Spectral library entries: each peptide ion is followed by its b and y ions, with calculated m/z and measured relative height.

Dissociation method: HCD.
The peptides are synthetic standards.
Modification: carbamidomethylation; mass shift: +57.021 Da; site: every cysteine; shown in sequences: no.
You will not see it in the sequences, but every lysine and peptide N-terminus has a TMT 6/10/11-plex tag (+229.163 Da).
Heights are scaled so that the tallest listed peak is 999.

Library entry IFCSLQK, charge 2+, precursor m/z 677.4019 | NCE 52
343.254	999	b1
376.276	350	y1
490.323	280	b2
504.334	120	y2
617.418	30	y3
650.353	170	b3
704.450	30	y4
737.385	80	b4

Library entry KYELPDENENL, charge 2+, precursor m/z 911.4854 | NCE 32
132.102	20	y1
246.145	70	y2
375.187	10	y3
545.339	80	b5^2
587.428	160	b1
602.853	999	b6^2
667.374	390	b7^2
724.395	509	b8^2
750.491	80	b2
788.917	549	b9^2
830.353	90	y7
845.938	290	b10^2
879.534	390	b3
943.437	20	y8
992.618	350	b4
1204.698	80	b6
1333.740	30	b7
1447.783	30	b8
1576.826	10	b9

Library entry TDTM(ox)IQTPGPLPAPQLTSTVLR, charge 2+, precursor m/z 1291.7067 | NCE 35
175.119	100	y1
288.203	30	y2
331.218	80	b1
387.271	20	y3
446.245	360	b2
488.319	30	y4
547.292	160	b3
575.351	60	y5
676.399	60	y6
694.328	170	b4
773.951	50	y15^2
789.483	40	y7
807.412	120	b5
824.475	30	y16^2
935.471	230	b6
1014.594	300	y9
1036.518	240	b7
1085.631	50	y10
1126.601	60	y21^2
1182.684	480	y11
1190.592	30	b9
1295.768	30	y12
1392.821	120	y13
1400.729	60	b11
1449.842	120	y14
1546.895	999	y15
1568.819	20	b13
1647.943	180	y16
1776.001	110	y17
1889.085	50	y18

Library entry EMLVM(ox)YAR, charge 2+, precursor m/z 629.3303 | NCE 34
175.119	999	y1
246.156	90	y2
359.213	659	b1
409.219	150	y3
450.228	120	y7^2
490.253	350	b2
556.255	30	y4
603.337	679	b3
655.323	40	y5
702.406	699	b4
768.407	30	y6
849.441	220	b5
899.448	70	y7
1012.505	40	b6
1083.542	70	b7

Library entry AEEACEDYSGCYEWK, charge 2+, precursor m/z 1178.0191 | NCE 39
301.207	500	b1
376.276	999	y1
430.250	759	b2
559.292	969	b3
562.355	899	y2
630.330	480	b4
691.398	300	y3
790.360	290	b5
854.461	190	y4
919.403	240	b6
1014.492	70	y5
1034.430	789	b7
1071.513	160	y6
1158.545	160	y7
1197.493	150	b8
1284.525	60	b9
1321.608	130	y8
1341.547	60	b10
1436.635	40	y9
1501.577	40	b11

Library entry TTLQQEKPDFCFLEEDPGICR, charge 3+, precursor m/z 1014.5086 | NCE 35
175.119	60	y1
331.218	50	b1
335.150	20	y2
432.266	50	b2
545.350	50	b3
602.308	999	y5
644.387	90	b7^2
673.408	50	b4
692.914	10	b8^2
717.335	20	y6
750.427	180	b9^2
801.467	40	b5
823.961	20	b10^2
846.377	10	y7
903.977	40	b11^2
930.509	60	b6
975.420	20	y8
977.511	40	b12^2
1034.053	30	b13^2
1056.508	10	y15^2
1088.504	10	y9
1098.574	30	b14^2
1163.095	10	b15^2
1220.609	140	b16^2
1235.573	20	y10
1287.767	30	b7
1542.672	40	y12
1754.751	30	y14

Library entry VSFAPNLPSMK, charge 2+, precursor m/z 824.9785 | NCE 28
329.239	460	b1
376.276	230	y1
416.271	220	b2
507.316	70	y2
508.294	70	y7^2
543.813	30	y8^2
563.339	350	b3
594.348	20	y3
634.376	999	b4
691.401	759	y4
731.429	20	b5
804.485	100	y5
845.472	130	b6
918.528	40	y6
958.556	270	b7
1015.581	719	y7
1086.618	130	y8
1142.641	20	b9
1233.686	50	y9
1273.681	30	b10
1320.718	140	y10

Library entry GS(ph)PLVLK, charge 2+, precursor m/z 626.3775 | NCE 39
287.192	400	b1
376.276	869	y1
454.190	280	b2
489.360	699	y2
588.428	360	y3
664.327	60	b4
701.512	70	y4
763.395	60	b5
798.565	999	y5
876.479	20	b6

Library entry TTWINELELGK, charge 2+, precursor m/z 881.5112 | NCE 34
331.218	659	b1
376.276	410	y1
432.266	719	b2
433.297	999	y2
546.381	889	y3
618.345	929	b3
675.424	579	y4
731.429	739	b4
788.508	500	y5
845.472	300	b5
917.551	250	y6
974.514	470	b6
1031.593	709	y7
1087.599	240	b7
1144.677	330	y8
1216.641	360	b8
1329.725	140	b9
1330.757	230	y9
1386.747	50	b10
1431.804	150	y10

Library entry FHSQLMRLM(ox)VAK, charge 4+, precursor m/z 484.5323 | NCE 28
257.652	407	b2^2
301.168	222	b3^2
365.198	333	b4^2
376.276	296	y1
377.239	185	b1
421.740	74	b5^2
447.313	370	y2
463.916	185	b9^3
474.611	37	y10^3
481.805	111	y6^2
496.939	74	b10^3
514.298	592	b2
546.381	148	y3
547.325	481	y7^2
601.330	111	b3
603.867	999	y8^2
667.896	296	y9^2
695.370	37	b9^2
711.412	222	y10^2

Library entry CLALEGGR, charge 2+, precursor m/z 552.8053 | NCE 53
175.119	519	y1
232.140	70	y2
289.162	460	y3
390.201	999	b1
418.204	70	y4
503.285	529	b2
531.289	40	y5
574.322	410	b3
602.326	50	y6
687.406	50	b4
715.410	30	y7